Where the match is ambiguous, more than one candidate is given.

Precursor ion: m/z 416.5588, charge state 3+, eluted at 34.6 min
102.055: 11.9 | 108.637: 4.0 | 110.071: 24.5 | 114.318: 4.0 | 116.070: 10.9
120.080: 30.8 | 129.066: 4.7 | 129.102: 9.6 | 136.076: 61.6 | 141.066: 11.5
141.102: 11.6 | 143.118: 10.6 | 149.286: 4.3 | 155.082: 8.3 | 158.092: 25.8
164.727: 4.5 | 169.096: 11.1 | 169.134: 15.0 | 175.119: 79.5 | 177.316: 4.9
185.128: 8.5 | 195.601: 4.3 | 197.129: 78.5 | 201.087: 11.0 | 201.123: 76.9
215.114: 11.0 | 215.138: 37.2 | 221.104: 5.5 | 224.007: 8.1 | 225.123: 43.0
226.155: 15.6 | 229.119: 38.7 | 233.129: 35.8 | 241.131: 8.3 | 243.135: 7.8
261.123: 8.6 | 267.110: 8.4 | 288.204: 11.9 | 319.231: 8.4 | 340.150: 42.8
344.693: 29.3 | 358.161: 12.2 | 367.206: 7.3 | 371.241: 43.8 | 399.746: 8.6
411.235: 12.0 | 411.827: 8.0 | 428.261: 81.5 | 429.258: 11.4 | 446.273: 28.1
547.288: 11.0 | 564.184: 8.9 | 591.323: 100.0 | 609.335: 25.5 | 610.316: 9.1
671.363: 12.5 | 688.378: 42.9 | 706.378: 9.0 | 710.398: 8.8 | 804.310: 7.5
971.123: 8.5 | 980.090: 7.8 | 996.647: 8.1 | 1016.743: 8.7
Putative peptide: ELDLAPYGTLR (almost certain)
Modified residues: none
Monoisotopic mass: 1246.6558 Da
Precursor error: -0.9 ppm
Intensity explained: 67%
Bonds covered: 7 of 10
Neutral mass: 1246.655 Da
Annotated peaks: 175.119 y1, 288.204 y2, 446.273 y4, 609.335 y5, 706.378 y6, 243.135 b2, 358.161 b3, 158.092 y1-NH3, 371.241 y3-H2O, 428.261 y4-H2O, 591.323 y5-H2O, 688.378 y6-H2O, 344.693 y6-H2O++, 225.123 b2-H2O, 340.150 b3-H2O, 102.055 a1, 215.138 a2, 141.102 AP-CO internal, 169.096 AP internal, 185.128 LA internal, 201.123 LD-CO internal, 229.119 LD internal, 233.129 PY-CO internal, 261.123 PY internal, 136.076 immonium Y

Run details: Recorded for this sample: run type: standard. Fragmentation was done with HCD. Sample: chemically synthesised peptides.